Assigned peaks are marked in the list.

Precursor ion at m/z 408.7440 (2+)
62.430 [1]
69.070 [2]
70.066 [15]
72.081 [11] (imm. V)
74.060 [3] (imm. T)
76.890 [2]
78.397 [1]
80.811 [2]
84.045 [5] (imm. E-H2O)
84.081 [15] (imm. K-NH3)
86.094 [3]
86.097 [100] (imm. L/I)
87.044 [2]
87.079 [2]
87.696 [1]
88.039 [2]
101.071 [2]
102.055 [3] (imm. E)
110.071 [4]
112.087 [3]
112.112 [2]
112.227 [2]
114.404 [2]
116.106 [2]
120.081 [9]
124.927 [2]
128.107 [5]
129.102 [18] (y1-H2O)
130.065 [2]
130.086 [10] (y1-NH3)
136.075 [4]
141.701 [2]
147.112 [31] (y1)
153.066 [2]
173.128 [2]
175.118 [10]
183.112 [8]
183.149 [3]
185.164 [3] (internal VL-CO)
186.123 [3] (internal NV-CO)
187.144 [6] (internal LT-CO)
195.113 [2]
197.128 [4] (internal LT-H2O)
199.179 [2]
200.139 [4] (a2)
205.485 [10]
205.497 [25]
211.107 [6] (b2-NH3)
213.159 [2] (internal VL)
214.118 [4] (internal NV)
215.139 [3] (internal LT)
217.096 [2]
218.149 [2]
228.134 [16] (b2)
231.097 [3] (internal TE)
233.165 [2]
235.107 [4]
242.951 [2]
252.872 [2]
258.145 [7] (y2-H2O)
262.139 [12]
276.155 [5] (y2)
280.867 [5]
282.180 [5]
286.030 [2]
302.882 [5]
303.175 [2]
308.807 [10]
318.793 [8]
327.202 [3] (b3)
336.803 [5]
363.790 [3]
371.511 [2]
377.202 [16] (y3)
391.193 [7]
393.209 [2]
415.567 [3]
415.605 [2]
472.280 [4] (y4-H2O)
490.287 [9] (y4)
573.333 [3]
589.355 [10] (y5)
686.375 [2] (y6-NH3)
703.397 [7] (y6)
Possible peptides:
- LNVLTEK	0.99
Precursor mass error: -2.2 ppm
Intensity explained: 58%
Bonds covered: 6 of 6
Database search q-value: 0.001
Measured neutral mass: 815.473 Da
Residues the ladder does not order: none

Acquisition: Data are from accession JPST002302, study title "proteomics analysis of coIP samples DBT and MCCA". The sample derives from Mus musculus. The digest was prepared with trypsin. Spectra were recorded on Q Exactive using HCD fragmentation.